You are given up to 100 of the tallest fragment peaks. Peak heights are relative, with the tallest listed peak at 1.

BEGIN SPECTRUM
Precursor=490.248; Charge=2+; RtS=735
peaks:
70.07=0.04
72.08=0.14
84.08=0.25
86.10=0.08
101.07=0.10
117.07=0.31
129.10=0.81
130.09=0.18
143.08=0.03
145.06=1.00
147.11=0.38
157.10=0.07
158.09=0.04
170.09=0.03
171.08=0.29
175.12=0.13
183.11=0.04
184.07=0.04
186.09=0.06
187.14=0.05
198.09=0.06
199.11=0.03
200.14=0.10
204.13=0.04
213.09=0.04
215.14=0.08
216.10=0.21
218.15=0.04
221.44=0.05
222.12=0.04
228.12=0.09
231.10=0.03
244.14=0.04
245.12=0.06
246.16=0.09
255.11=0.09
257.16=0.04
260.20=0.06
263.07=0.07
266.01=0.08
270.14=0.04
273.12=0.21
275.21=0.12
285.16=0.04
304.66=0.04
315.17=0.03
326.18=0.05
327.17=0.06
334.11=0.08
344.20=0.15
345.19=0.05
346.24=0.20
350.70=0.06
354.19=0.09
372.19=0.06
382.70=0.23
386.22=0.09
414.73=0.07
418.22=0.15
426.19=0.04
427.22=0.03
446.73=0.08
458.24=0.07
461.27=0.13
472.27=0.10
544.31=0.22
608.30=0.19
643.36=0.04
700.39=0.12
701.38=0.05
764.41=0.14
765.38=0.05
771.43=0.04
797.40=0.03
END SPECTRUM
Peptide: SGAGVM(ox)DAKK
Certainty: 99%
PTMs: oxidation on M6
Chemical formula: C39H70N12O15S
Theoretical neutral mass: 978.4804 Da
Share of listed intensity explained: 58%
Bond coverage: 9 of 9
Neutral mass: 978.481 Da
Order not fixed by the main ion series: none
Explained peaks:
* 72.08 = Imm-V
* 84.08 = Imm-K-NH3
* 117.07 = a2
* 130.09 = y1-NH3
* 145.06 = b2
* 147.11 = y1
* 157.10 = internal GV
* 186.09 = internal GAG
* 198.09 = b3-H2O
* 200.14 = internal AK
* 216.10 = b3
* 245.12 = a4
* 255.11 = b4-H2O
* 263.07 = internal M(ox)D
* 273.12 = b4
* 275.21 = y2
* 304.66 = y5²⁺
* 334.11 = internal M(ox)DA
* 345.19 = y6-H2O²⁺
* 346.24 = y3
* 350.70 = y7-CH4SO²⁺
* 354.19 = y6²⁺
* 372.19 = b5
* 382.70 = y7²⁺
* 386.22 = y8-CH4SO²⁺
* 414.73 = y9-CH4SO²⁺
* 418.22 = y8²⁺
* 446.73 = y9²⁺
* 461.27 = y4
* 608.30 = y5
* 700.39 = y7-CH4SO
* 771.43 = y8-CH4SO

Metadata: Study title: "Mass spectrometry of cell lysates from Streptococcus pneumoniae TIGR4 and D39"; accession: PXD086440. Organisms in this study: Streptococcus pneumoniae TIGR4 and Streptococcus pneumoniae D39. Conditions of this sample: strain: TIGR4; genotype: wild type; material: cell lysate; extract: size-exclusion fractions 4-5, >10 kDa, SDS-PAGE band. Protease: trypsin. Acquired on Q Exactive HF.